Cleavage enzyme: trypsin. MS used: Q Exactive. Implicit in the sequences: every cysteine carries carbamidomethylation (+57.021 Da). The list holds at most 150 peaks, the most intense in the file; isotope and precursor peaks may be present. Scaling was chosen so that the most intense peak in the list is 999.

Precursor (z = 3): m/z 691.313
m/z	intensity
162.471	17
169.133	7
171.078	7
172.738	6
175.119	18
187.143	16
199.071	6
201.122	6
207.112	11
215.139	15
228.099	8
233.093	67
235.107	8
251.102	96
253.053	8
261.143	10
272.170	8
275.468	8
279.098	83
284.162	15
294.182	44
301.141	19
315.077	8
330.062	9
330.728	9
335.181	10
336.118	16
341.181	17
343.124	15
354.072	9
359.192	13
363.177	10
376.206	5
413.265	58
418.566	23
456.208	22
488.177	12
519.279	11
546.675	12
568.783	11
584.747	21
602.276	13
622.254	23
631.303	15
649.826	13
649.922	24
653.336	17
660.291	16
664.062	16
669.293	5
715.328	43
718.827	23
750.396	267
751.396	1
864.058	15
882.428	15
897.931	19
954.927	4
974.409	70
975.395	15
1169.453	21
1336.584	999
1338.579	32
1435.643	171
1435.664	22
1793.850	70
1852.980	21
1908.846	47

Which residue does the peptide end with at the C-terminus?
Residue: lysine (K).

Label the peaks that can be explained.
[(294.182, "y(2) +FK"), (715.328, "y(5) +YEE"), (974.409, "y(8) +GSD"), (584.747, "y(10)^2 +GH"), (1336.584, "y(12) +PA"), (1435.643, "y(13) +V"), (1793.850, "y(17)"), (1908.846, "y(18) +D"), (954.927, "y(18)^2"), (279.098, "b(2) +YD"), (336.118, "b(3) +G"), (660.291, "y(12)-NH3^2"), (251.102, "a(2)"), (187.143, "int. TI-CO"), (215.139, "int. TI"), (359.192, "int. GSTI"), (363.177, "int. PAGH")]

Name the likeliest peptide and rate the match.
YDGSTIVPAGHGSDYEEFK (secure)